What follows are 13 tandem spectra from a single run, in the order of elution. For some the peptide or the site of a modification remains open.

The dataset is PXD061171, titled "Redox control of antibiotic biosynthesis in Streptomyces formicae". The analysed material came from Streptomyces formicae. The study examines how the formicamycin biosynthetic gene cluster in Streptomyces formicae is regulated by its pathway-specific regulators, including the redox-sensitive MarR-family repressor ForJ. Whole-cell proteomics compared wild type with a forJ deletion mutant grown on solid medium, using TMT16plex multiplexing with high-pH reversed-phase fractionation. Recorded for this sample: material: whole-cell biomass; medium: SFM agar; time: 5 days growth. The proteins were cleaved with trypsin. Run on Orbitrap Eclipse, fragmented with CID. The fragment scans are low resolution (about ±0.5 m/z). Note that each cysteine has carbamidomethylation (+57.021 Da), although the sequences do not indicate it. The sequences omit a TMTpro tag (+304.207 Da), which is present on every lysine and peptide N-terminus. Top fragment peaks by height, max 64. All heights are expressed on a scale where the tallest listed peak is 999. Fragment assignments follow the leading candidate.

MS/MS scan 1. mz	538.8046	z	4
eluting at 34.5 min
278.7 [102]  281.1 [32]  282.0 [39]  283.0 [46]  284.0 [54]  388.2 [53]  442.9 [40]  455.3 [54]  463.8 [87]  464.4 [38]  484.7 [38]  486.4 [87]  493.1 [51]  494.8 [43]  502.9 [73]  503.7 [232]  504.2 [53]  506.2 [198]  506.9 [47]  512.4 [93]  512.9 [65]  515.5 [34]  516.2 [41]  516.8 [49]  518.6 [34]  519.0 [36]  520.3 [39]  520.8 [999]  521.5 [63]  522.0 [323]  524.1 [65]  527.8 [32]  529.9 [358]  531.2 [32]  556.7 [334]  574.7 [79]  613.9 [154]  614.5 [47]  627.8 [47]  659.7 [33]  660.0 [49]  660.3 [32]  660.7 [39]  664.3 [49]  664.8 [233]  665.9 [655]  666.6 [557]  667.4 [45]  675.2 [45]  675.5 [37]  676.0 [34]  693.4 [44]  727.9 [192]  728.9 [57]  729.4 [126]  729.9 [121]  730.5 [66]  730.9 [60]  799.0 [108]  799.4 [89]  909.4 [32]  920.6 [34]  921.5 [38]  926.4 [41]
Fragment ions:
556.7,y4
463.8,y8^2
521.5,b2 +SE
613.9,b6^2
799.0,b10^2
Best candidate: SETATKPSGEQRPR
Certainty: 90%
Elemental formula: C78[13C]14H156N24[15N]4O30
Share of listed intensity explained: 11%
Protein: DNA polymerase I (polA, A0A291Q672)
Species: Streptomyces formicae
Measured neutral mass: 2151.189 Da

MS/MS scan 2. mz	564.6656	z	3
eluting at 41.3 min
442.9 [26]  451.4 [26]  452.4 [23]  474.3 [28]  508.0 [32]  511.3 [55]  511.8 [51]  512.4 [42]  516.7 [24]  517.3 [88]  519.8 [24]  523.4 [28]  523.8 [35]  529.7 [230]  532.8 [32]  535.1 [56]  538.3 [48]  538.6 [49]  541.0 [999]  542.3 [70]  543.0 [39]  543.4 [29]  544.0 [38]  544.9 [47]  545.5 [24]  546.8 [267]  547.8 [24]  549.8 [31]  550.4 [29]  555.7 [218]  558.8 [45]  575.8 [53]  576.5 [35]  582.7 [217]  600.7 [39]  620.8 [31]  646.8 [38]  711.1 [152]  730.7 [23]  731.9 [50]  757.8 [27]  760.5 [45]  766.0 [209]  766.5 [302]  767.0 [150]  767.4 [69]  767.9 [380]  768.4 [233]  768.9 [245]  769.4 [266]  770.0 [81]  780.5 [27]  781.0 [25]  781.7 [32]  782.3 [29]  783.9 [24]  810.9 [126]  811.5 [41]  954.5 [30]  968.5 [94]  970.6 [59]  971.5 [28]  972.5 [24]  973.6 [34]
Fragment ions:
542.3,y5
711.1,b7^2
Best candidate: FKHEAAQPR
Certainty: 90%
Elemental formula: C64[13C]14H124N18[15N]4O19
Share of listed intensity explained: 4%
Measured neutral mass: 1690.975 Da

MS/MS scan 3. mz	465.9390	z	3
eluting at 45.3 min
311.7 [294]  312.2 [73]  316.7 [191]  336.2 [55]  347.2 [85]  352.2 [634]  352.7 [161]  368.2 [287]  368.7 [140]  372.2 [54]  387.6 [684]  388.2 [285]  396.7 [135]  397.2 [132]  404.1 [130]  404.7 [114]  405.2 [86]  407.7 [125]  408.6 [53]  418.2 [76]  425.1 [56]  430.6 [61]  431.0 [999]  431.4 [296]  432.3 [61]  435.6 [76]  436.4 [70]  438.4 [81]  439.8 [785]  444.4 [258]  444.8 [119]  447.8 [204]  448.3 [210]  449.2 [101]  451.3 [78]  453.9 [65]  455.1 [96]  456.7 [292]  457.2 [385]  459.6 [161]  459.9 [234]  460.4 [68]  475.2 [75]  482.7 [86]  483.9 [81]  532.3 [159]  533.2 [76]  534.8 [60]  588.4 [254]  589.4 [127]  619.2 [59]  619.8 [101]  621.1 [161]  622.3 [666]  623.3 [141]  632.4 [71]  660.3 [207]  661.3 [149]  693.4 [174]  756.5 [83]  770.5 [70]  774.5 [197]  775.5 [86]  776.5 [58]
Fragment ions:
622.3,y6
311.7,y6^2
693.4,y7 +A
347.2,y7^2
418.2,y9^2 +AA
632.4,b4
774.5,b6 +AA
387.6,b6^2
623.3,y6 13C
775.5,b6 13C
Best candidate: AGQAAAPPVGPR
Certainty: 90%
Elemental formula: C55[13C]7H103N17[15N]2O17
Share of listed intensity explained: 21%
Protein: Yip1 domain-containing protein (KY5_4220c, A0A291QCD6)
Species: Streptomyces formicae
Measured neutral mass: 1394.795 Da

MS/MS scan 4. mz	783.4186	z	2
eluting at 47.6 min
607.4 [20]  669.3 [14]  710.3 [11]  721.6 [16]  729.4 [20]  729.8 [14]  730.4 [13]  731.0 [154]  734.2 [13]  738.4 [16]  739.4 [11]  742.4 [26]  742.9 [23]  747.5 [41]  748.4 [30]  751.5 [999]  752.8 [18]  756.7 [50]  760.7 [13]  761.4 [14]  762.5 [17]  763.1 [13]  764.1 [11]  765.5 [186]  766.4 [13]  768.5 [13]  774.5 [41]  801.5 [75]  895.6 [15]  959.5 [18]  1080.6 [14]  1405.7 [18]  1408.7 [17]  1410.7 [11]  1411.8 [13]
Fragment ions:
607.4,b3 +SNT
774.5,p-H2O^2
Best candidate: SNTPM[+15.9949]AASPLTR
Certainty: 60%
Measured neutral mass: 1564.823 Da

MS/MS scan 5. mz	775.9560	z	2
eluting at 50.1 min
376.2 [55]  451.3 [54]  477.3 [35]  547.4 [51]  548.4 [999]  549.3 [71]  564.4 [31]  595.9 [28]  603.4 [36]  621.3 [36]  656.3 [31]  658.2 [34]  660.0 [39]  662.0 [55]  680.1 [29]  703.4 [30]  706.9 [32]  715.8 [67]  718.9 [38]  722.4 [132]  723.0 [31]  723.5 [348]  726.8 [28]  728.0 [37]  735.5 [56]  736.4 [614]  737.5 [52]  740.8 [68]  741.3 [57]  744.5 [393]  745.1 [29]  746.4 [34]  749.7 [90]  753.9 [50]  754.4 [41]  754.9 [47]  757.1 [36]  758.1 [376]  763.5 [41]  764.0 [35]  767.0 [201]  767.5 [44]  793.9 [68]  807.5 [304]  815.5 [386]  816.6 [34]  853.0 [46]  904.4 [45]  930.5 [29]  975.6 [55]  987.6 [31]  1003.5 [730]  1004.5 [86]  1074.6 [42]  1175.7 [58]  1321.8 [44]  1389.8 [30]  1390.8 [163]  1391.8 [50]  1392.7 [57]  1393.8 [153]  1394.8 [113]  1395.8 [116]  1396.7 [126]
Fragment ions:
451.3,y1 +K
548.4,y2 +P
744.5,y4 +PV
815.5,y5 +A
930.5,y6 +D
987.6,y7 +G
1074.6,y8 +S
1175.7,y9 +T
376.2,b1 +A
477.3,b2 +T
564.4,b3 +S
621.3,b4 +G
736.4,b5 +D
807.5,b6 +A
904.4,b7 +P
1003.5,b8 +V
603.4,b4-H2O
975.6,a8
767.0,p-H2O^2
549.3,y2 13C
737.5,b5 13C
816.6,y5 13C
1004.5,b8 13C
Best candidate: ATSGDAPVPK
Certainty: 99%
Elemental formula: C56[13C]14H117N13[15N]4O21
Share of listed intensity explained: 59%
Protein: Putative serine/threonine protein kinase (KY5_3665, A0A291QB31)
Species: Streptomyces formicae
Measured neutral mass: 1549.897 Da

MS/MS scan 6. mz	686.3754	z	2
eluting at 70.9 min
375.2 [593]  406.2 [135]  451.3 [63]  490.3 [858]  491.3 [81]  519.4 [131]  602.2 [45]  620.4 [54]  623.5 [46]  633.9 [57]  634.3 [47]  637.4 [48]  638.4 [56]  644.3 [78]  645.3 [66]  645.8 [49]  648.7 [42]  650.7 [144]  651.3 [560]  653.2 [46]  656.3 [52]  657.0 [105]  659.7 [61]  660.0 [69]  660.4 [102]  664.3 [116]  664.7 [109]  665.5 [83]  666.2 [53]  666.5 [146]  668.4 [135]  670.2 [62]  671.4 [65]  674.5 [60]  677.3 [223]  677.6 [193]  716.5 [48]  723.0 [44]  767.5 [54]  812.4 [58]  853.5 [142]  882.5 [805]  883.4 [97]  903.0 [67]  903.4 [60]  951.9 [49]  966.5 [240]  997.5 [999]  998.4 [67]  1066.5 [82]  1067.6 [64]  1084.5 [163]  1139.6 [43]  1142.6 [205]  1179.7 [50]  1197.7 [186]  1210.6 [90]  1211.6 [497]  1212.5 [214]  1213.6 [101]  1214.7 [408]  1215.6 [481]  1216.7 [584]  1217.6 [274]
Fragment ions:
375.2,y3 +SIR
490.3,y4 +D
853.5,y7 +FTD
966.5,y8 +L
406.2,b1 +T
519.4,b2 +L
666.5,b3 +F
767.5,b4 +T
882.5,b5 +D
997.5,b6 +D
1084.5,b7 +S
1197.7,b8 +I
1066.5,b7-H2O
1179.7,b8-H2O
638.4,a3
677.3,p-H2O^2
883.4,b5 13C
998.4,b6 13C
Best candidate: TLFTDDSIR
Certainty: 99%
Elemental formula: C54[13C]7H99N13[15N]2O20
Share of listed intensity explained: 46%
Protein: ABC alpha-glucoside transporter, inner membrane subunit AglF (KY5_3137, A0A291Q9J9)
Species: Streptomyces formicae
Measured neutral mass: 1370.736 Da

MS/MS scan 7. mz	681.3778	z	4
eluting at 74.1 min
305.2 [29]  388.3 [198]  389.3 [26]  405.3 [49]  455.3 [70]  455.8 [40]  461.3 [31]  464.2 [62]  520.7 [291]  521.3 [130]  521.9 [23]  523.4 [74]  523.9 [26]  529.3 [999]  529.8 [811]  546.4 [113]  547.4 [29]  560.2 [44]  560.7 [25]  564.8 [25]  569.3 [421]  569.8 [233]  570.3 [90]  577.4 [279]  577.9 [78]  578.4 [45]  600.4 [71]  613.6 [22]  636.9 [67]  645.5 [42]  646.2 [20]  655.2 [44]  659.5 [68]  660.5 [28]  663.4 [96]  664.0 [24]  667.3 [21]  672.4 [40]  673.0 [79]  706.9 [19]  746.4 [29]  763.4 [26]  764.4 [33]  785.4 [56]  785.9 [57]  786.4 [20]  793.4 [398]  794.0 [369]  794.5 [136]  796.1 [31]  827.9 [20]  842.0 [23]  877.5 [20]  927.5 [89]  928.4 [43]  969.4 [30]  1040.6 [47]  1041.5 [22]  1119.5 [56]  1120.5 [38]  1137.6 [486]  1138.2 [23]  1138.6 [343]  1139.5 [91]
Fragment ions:
667.3,y5
969.4,y9
520.7,y10^2 +A
1137.6,y11 +P
569.3,y11^2
785.4,y12^2 +K
764.4,b5
927.5,b6 +Y
577.4,b8^2 +LL
793.4,b9^2 +K
746.4,b5-H2O
928.4,b6 13C
Best candidate: SLDGSYLLKPAGSGTEVTYR
Certainty: 90%
Elemental formula: C109[13C]14H198N26[15N]4O38
Share of listed intensity explained: 30%
Protein: Coenzyme Q-binding protein COQ10 START domain-containing protein (KY5_2114c, A0A291Q698)
Species: Streptomyces formicae
Measured neutral mass: 2721.482 Da

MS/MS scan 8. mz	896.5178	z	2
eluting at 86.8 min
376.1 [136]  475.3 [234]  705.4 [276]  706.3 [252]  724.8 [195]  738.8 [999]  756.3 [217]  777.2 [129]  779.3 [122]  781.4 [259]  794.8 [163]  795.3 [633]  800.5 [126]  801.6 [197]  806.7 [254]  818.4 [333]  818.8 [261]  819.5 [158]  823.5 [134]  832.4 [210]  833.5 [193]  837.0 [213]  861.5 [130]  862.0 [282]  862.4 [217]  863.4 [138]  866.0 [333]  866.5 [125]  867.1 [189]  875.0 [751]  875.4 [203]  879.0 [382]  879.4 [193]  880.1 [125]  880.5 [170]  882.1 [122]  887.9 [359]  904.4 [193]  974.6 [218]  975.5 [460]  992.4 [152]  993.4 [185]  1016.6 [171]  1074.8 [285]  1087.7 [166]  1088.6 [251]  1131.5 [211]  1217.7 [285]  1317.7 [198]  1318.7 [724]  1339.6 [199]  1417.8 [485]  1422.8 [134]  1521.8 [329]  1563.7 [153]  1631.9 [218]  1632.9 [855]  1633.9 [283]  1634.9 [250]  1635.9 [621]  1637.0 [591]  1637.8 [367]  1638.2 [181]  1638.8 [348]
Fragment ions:
832.4,y8
974.6,y10 +AA
1087.7,y11 +I
1317.7,y13 +TE
376.1,b1 +A
475.3,b2 +V
705.4,b4 +TE
818.4,b5 +I
800.5,b5-H2O
861.5,a6
Best candidate: AVTEIAAGSGLFVPR
Certainty: 90%
Elemental formula: C75[13C]7H135N19[15N]2O23
Share of listed intensity explained: 11%
Protein: L-gulono-1,4-lactone oxidase (KY5_1402, A0A291Q3T0)
Species: Streptomyces formicae
Measured neutral mass: 1791.021 Da

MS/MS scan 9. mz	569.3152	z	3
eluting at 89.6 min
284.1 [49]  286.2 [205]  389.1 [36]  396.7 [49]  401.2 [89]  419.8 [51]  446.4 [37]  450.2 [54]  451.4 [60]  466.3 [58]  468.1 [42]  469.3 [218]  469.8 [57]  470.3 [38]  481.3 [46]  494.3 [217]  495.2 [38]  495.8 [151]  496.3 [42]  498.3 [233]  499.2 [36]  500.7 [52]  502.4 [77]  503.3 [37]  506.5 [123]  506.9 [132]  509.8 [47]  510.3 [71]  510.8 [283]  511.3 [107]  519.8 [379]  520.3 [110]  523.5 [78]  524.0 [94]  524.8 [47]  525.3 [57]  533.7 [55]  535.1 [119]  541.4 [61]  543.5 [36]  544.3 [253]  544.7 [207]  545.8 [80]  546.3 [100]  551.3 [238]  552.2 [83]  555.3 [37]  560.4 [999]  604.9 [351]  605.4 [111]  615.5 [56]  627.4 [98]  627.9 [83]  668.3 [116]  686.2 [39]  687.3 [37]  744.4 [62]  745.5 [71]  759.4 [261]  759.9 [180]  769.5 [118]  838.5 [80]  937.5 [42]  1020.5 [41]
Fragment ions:
286.2,y3 +PLG
401.2,y4 +D
498.3,y5 +P
668.3,y7 +VA
769.5,y8 +T
838.5,b5
937.5,b6 +V
519.8,b7^2 +T
604.9,b9^2 +VA
759.4,b12^2 +PDP
551.3,y6-H2O
1020.5,b7-H2O
510.8,b7-H2O^2
560.4,b8-H2O^2
499.2,y5 13C
552.2,y6-H2O 13C
Best candidate: LAEYGVTVAPDPLG
Certainty: 90%
Elemental formula: C72[13C]7H125N15[15N]2O24
Share of listed intensity explained: 47%
Protein: Methionine aminopeptidase (map, A0A291QEH5)
Species: Streptomyces formicae
Measured neutral mass: 1704.924 Da

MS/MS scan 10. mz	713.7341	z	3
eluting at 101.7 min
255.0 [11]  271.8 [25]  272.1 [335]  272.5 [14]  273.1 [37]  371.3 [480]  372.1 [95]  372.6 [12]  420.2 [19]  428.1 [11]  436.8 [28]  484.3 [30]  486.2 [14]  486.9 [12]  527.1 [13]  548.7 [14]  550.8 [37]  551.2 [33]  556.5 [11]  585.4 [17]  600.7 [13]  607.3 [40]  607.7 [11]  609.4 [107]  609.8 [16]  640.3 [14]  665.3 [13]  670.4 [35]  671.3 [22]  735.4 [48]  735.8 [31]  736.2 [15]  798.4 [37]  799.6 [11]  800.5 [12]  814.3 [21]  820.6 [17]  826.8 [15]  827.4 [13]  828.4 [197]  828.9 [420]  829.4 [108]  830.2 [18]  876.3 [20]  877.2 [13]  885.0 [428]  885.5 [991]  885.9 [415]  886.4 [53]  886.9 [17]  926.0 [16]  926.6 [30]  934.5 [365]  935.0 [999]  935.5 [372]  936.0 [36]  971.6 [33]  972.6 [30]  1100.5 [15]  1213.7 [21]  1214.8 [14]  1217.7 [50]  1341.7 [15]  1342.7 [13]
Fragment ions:
272.1,y2 +PR
371.3,y3 +V
484.3,y4 +L
670.4,y5 +W
798.4,y6 +Q
926.6,y7 +Q
436.8,b6^2
971.6,b7 +V
550.8,b8^2 +E
1213.7,b9 +L
607.3,b9^2
1341.7,b10 +Q
735.4,b11^2 +Q
828.9,b12^2 +W
885.0,b13^2 +L
935.0,b14^2 +V
372.1,y3 13C
1214.8,b9 13C
1342.7,b10 13C
Best candidate: DPAGNLVELQQWLVPR
Certainty: 90%
Elemental formula: C91[13C]7H156N24[15N]2O27
Share of listed intensity explained: 49%
Protein: Putative lyase (KY5_8116, A0A291QNL3)
Species: Streptomyces formicae
Measured neutral mass: 2138.180 Da

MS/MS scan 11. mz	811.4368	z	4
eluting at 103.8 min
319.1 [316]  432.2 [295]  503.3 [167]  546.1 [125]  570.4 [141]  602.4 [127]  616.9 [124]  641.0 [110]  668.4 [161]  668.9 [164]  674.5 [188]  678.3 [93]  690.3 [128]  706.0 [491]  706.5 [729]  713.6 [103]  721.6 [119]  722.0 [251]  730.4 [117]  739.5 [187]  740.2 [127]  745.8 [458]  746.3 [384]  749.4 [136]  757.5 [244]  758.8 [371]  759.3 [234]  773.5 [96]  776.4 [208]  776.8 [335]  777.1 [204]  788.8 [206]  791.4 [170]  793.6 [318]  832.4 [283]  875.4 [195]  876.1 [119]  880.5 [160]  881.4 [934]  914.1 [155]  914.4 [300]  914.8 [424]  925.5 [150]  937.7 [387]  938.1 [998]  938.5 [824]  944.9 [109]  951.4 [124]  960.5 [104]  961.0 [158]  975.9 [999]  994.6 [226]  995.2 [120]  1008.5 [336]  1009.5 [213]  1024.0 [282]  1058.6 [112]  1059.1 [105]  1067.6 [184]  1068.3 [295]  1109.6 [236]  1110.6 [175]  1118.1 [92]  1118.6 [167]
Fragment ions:
319.1,y3 +GSR
432.2,y4 +L
503.3,y5 +A
602.4,y6 +V
749.4,y7 +M[+15.9949]
880.5,y8 +M
951.4,y9 +A
1008.5,y10 +G
1109.6,y11 +T
570.4,b5^2
875.4,b11^2
960.5,b13^2 +VA
1067.6,b15^2 +TL
1118.1,b16^2 +T
1009.5,y10 13C
1110.6,y11 13C
Best candidate: ASEDKPDAIVDVATLTGAMM[+15.9949]VALGSR
Certainty: 90%
Lower-ranked matches: ASEDKPDAIVDVATLTGAM[+15.9949]MVALGSR, 10%
These differ only in where the modification sits.
Elemental formula: C126[13C]14H238N32[15N]4O46S2
Share of listed intensity explained: 18%
Protein: Probable cytosol aminopeptidase (pepA, A0A291Q6F0)
Species: Streptomyces formicae
Measured neutral mass: 3241.718 Da

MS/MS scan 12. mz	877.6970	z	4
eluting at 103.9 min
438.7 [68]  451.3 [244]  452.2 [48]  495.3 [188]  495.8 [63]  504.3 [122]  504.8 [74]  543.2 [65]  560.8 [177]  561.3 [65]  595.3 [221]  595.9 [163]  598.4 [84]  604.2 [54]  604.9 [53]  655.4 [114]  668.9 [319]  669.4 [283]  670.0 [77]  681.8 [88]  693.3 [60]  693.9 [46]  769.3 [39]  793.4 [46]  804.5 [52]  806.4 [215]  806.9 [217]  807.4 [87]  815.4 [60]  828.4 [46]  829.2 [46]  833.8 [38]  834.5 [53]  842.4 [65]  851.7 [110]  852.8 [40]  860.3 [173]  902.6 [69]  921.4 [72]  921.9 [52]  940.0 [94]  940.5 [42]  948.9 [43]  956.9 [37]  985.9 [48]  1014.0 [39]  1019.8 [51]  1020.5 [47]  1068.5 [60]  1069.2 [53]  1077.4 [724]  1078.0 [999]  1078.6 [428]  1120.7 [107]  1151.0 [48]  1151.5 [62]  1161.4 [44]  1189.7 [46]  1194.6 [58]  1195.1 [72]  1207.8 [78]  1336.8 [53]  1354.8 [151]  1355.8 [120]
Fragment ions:
451.3,y1 +K
598.4,y2 +F
655.4,y3 +G
815.4,y4 +C
902.6,y5 +S
693.3,y10^2
806.4,y12^2 +PE
921.4,y14^2 +TE
956.9,y15^2 +A
1078.0,y18^2 +PSG
793.4,b4
504.3,b6^2 +TL
1120.7,b7 +L
560.8,b7^2
1207.8,b8 +S
1354.8,b9 +F
1189.7,b8-H2O
1336.8,b9-H2O
940.0,b15-H2O^2
452.2,y1 13C
1355.8,b9 13C
Best candidate: NVFQTLLSFPSGATEPEPDAAESCGFK
Certainty: 99%
Elemental formula: C144[13C]14H241N33[15N]4O50S
Share of listed intensity explained: 39%
Protein: Putative solute binding transport lipoprotein (KY5_1078c, A0A291Q3M4)
Species: Streptomyces formicae
Measured neutral mass: 3506.759 Da

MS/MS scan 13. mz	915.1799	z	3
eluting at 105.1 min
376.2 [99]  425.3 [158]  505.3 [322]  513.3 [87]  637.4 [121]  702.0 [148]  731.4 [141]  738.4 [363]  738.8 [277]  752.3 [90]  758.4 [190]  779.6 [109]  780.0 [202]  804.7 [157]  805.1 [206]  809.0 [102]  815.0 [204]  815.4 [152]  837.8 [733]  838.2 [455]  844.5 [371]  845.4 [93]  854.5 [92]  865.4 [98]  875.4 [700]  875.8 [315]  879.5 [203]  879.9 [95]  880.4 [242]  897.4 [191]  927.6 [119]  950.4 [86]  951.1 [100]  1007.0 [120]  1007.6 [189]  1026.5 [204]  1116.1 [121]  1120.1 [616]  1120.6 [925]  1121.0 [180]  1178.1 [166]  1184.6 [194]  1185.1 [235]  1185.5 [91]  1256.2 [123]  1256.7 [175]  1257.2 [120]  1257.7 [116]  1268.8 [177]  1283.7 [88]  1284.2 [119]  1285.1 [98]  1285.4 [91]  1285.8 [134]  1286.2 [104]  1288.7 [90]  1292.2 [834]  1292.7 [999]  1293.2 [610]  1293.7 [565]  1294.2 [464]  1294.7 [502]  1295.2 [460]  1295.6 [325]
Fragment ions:
513.3,y5
738.4,y14^2
950.4,y18^2
1007.6,y19^2 +L
1120.6,y21^2 +PE
1185.1,y22^2 +E
376.2,b1 +A
505.3,b2 +E
731.4,b4 +PE
844.5,b5 +L
1268.8,b9
1116.1,b18^2
1256.7,b21^2 +PAL
854.5,y8-NH3
Best candidate: AEPELPLVDVAYSLATTRPALGR
Certainty: 90%
Elemental formula: C117[13C]7H204N30[15N]2O37
Share of listed intensity explained: 21%
Protein: Malonyl CoA-acyl carrier protein transacylase (KY5_7334, A0A291QLB3)
Species: Streptomyces formicae
Measured neutral mass: 2742.518 Da